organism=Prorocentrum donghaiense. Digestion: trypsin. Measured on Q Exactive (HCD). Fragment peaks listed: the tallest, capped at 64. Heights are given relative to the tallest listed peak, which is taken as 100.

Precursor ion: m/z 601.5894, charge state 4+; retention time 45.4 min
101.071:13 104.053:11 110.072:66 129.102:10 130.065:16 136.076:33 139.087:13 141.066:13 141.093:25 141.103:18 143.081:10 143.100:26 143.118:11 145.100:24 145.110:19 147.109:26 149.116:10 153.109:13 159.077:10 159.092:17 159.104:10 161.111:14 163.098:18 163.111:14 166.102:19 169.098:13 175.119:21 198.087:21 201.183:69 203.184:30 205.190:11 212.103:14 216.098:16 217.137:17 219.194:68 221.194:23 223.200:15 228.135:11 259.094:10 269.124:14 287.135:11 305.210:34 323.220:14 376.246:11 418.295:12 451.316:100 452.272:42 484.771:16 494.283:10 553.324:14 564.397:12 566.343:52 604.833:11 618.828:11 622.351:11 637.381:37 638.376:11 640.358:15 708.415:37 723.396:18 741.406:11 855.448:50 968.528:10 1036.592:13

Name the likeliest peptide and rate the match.
  [+304.2054]-FTSTNLGGTAIGTGIAADK[+304.2054]: 99%

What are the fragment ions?
198.09 int GGT-H2O; 216.10 int GGT; 228.14 int LGG; 287.14 int GGTA; 305.21 whole tag; 451.32 y_1; 553.32 b_2; 566.34 y_2; 622.35 b_3-H2O; 637.38 y_3; 640.36 b_3; 708.42 y_4; 723.40 b_4-H2O; 741.41 b_4; 855.45 b_5; 968.53 b_6; 1036.59 y_8

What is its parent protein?
Aspartate ammonia-lyase (PCOR1329_LOCUS72505, A0ABN9X2V7, Prorocentrum cordatum), residues 259 to 277.